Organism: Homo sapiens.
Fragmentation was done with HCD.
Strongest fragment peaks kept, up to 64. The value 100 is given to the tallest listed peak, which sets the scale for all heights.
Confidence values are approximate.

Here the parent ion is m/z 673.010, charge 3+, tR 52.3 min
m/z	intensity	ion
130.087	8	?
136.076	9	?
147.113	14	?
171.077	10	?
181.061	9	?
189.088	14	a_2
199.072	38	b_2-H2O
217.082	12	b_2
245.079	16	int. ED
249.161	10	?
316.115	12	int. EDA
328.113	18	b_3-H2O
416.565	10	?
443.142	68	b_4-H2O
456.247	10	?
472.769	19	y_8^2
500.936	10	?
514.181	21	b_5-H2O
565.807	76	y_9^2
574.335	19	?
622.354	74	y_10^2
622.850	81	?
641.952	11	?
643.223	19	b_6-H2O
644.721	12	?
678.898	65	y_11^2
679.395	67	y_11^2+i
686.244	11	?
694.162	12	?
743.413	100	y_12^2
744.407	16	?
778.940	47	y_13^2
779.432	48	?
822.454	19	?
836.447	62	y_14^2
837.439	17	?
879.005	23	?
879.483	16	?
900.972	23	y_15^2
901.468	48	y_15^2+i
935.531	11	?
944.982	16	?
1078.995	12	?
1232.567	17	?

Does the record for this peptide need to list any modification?
No, none.

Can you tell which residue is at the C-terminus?
Aspartate [D].

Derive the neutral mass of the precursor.
The value is 2016.008 Da, the product of (m/z − 1.00728) and 3.

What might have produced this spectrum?
ESEDAELLWRLARASRD
Confidence: confident, 99%

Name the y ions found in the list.
y8, y9, y10, y11, y12, y13, y14 and y15.

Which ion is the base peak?
m/z 743.413 is assigned as y_12^2, that is, the last 12 residues (ELLWRLARASRD), charge 2+.

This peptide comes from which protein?
Regulator of microtubule dynamics protein 1 (RMDN1, Q96DB5), residues 111 to 127.